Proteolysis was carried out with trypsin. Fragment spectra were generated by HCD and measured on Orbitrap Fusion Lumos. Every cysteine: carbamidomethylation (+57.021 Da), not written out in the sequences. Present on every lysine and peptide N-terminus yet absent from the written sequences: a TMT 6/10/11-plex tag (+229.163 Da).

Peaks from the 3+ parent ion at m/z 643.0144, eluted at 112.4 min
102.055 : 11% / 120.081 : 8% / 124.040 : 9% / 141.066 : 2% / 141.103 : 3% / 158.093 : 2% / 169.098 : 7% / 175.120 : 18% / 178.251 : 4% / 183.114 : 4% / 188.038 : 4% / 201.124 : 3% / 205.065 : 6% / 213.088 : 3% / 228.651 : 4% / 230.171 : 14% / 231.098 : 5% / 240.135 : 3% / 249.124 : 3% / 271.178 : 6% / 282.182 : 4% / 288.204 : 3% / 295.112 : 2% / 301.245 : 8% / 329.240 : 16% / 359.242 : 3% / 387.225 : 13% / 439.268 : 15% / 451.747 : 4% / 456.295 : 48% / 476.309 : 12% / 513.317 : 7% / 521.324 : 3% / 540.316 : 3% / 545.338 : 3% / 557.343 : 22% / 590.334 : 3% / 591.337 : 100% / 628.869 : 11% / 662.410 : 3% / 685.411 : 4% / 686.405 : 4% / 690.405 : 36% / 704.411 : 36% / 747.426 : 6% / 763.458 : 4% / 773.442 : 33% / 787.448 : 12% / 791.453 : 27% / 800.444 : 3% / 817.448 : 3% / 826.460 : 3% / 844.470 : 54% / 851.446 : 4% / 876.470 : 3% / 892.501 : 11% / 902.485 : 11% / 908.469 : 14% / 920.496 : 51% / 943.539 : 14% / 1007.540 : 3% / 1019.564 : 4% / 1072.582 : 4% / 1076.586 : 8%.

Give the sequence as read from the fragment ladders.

The 3+ precursor at m/z 643.0144 corresponds to a neutral mass of 1926.021 Da.

With water plus a proton (19.018) as the starting point, the y ladder from the C-terminus reads:
y1 175.120: +156.102 = R
y2 288.204: +113.084 = L/I
y3 359.242: +71.038 = A
y4 456.295: +97.053 = P
y5 557.343: +101.048 = T
y6 704.411: +147.068 = F
y7 851.446: +147.035 = M(+15.99)
y8 908.469: +57.023 = G
y9 1007.540: +99.071 = V
What is left from the last y ion to MH+: 919.49 = residues not identified by this step

b series, read from the N-terminus, starting from a proton (1.007):
b1 329.240: +328.233 = V with the terminal +229.16
b2 476.309: +147.069 = F
b3 591.337: +115.028 = D
b4 690.405: +99.068 = V
b5 791.453: +101.048 = T
b6 920.496: +129.043 = E
b7 1019.564: +99.068 = V
b8 1076.586: +57.022 = G

The matched peptide is VFDVTEVGM[Oxidation]FTPALR, calculated mass 1926.012 Da. The masses do not tell L from I, so that choice is not read from the ladders.

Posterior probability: 0.99
Marked peaks:
* 102.055 = E immonium
* 120.081 = F immonium
* 141.103 = internal PA-28
* 158.093 = y1-17
* 169.098 = internal PA
* 175.120 = y1
* 183.114 = internal VT-18
* 201.124 = internal VT
* 205.065 = internal GM[Oxidation]
* 213.088 = internal TE-18
* 228.651 = y4^2+
* 230.171 = cleaved tag
* 231.098 = internal TE
* 249.124 = internal FT
* 271.178 = y2-17
* 282.182 = internal PAL
* 288.204 = y2
* 295.112 = internal M[Oxidation]F
* 301.245 = a1
* 329.240 = b1
* 359.242 = y3
* 439.268 = y4-17
* 456.295 = y4
* 476.309 = b2
* 540.316 = y5-17
* 557.343 = y5
* 591.337 = b3
* 662.410 = a4
* 686.405 = y6-18
* 690.405 = b4
* 704.411 = y6
* 763.458 = a5
* 773.442 = b5-18
* 787.448 = y7-64
* 791.453 = b5
* 844.470 = y8-64
* 851.446 = y7
* 892.501 = a6
* 902.485 = b6-18
* 908.469 = y8
* 920.496 = b6
* 943.539 = y9-64
* 1007.540 = y9
* 1019.564 = b7
* 1072.582 = y10-64
* 1076.586 = b8